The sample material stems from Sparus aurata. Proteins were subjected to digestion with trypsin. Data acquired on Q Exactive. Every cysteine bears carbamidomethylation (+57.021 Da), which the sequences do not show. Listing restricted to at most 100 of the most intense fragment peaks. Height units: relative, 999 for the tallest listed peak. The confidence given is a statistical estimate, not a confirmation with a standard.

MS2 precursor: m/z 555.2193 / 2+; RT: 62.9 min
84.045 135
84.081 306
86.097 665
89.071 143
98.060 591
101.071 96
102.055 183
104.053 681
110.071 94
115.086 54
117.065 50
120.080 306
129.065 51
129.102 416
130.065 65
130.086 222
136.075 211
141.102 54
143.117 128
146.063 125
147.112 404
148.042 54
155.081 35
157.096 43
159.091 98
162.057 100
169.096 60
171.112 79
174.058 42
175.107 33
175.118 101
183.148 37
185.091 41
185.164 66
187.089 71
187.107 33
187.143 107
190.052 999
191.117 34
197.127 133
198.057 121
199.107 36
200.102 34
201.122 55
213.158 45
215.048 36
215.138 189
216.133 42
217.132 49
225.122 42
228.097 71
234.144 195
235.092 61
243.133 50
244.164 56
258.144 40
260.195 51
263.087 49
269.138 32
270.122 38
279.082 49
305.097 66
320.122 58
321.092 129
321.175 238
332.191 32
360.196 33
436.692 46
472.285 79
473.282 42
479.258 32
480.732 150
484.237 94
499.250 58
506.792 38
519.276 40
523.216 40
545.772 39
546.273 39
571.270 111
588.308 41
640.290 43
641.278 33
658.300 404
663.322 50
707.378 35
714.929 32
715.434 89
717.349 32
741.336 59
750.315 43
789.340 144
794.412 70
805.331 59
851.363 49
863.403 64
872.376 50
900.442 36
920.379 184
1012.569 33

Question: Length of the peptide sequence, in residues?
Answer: 9 residues in total.

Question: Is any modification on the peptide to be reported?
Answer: The answer is yes: acetylation on the N-terminus and oxidation on M1.

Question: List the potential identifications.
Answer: (ac)-M(ox)MMSSYSSK - 98%

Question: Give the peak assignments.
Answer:
- y1, 147.112
- y2, 234.144
- y3, 321.175
- y4, 484.237
- y5, 571.270
- y6, 658.300
- y7, 789.340
- y8, 920.379
- b1, 190.052
- b2, 321.092
- y1-H2O, 129.102
- y1-NH3, 130.086
- y2-H2O, 216.133
- y6-H2O, 640.290
- y6-NH3, 641.278
- a1, 162.057
- prec-CH4SO²⁺, 523.216
- Imm-K-NH3, 84.081
- Imm-M, 104.053
- Imm-Y, 136.075

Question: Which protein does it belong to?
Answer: Keratin, type I cytoskeletal 13-like (LOC115575999, A0A671WEC4), residues 1 to 9.

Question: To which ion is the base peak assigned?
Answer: mz=190.052; ion=b1; description=the first residue (M), charge 1+